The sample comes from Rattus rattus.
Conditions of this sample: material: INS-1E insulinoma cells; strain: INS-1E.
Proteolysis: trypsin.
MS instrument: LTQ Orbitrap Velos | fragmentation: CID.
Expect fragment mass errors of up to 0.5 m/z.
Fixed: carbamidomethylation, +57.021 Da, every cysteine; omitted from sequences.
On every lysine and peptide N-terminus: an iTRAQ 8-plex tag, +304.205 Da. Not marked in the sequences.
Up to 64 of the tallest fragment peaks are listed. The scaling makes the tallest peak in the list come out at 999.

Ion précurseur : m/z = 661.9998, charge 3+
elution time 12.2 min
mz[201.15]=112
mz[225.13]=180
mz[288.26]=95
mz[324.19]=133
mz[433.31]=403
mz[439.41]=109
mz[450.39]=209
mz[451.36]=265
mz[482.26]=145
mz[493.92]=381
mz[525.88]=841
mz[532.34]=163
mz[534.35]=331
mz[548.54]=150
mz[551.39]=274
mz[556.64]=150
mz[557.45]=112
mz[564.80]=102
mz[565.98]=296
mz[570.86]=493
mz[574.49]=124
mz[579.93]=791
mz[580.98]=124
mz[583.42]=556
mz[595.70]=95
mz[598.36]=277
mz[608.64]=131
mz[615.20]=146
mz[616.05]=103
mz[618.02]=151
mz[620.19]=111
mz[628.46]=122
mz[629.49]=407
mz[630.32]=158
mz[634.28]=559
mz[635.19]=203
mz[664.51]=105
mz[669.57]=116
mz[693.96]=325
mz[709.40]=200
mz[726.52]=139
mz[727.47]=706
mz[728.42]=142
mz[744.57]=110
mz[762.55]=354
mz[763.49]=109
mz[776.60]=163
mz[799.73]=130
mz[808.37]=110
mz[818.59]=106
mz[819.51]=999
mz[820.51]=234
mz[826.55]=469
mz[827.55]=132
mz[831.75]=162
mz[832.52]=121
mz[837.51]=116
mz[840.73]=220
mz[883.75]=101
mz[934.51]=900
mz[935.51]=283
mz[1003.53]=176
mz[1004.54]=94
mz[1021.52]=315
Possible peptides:
1) QVDGDN[+0.9840]SHVEM[+15.9949]K (confidence 99%)
PTMs: deamidation on N6 and oxidation on M11
Molecular formula: C68[13C]14H134N22[15N]2O30S
Cleavages seen: 10 of 11
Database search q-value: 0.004
Protein match: Transferrin receptor protein 1 (Tfrc, Q99376)
Protein positions: 28-39
Order not shown by the fragments: G4-D5
Assignments: y1 at 451.36, y2 at 598.36, y3 at 727.47, y4 at 826.55, y6^2 at 525.88, y7^2 at 583.42, y9^2 at 669.57, y11^2 at 776.60, b1 at 433.31, b2 at 532.34, b5 at 819.51, b6 at 934.51, b7 at 1021.52, b8^2 at 579.93, b9^2 at 629.49, b10^2 at 693.96, y3-H2O at 709.40, b7-H2O at 1003.53, b8-H2O^2 at 570.86, y3 isotope at 728.42, b5 isotope at 820.51, y4 isotope at 827.55, b6 isotope at 935.51, b7-H2O isotope at 1004.54